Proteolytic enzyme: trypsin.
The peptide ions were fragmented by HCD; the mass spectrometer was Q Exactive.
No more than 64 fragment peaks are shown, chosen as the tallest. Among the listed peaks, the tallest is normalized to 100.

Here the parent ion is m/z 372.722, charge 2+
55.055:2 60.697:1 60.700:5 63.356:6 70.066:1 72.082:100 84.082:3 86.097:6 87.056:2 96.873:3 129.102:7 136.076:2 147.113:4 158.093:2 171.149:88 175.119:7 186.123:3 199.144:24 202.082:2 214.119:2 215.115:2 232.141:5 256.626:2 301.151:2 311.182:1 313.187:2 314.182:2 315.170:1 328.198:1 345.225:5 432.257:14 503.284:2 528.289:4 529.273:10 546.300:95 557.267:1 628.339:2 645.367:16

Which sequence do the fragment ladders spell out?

The 2+ precursor ion, m/z 372.722, has neutral mass 743.429 Da.

From a start of water plus a proton (19.018), the y ions read from the C-terminal end:
y1 175.119: +156.101 = R
y2 232.141: +57.022 = G
y3 345.225: +113.084 = L/I
y4 432.257: +87.032 = S
y5 546.300: +114.043 = N
y6 645.367: +99.067 = V
What remains between the final y ion and the whole peptide (MH+)? 99.07 = V

b series read N-terminus first; origin at a proton (1.007):
b2 199.144: +198.137 = tentatively V + V
b3 313.187: +114.043 = N

Sequence matched: VVNSLGR (theoretical mass 743.429 Da). Caveat: nothing in these steps tells L from I.

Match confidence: 99%
Peak identities: V immonium at 72.082, L/I immonium at 86.097, N immonium at 87.056, y1-NH3 at 158.093, a2 at 171.149, y1 at 175.119, internal-VN-CO at 186.123, b2 at 199.144, internal-NS at 202.082, internal-VN at 214.119, y2-NH3 at 215.115, y2 at 232.141, internal-VNS at 301.151, b3 at 313.187, y6-H2O^2+ at 314.182, y3-NH3 at 328.198, y3 at 345.225, y4 at 432.257, y5-H2O at 528.289, y5-NH3 at 529.273, y5 at 546.300, y6-NH3 at 628.339, y6 at 645.367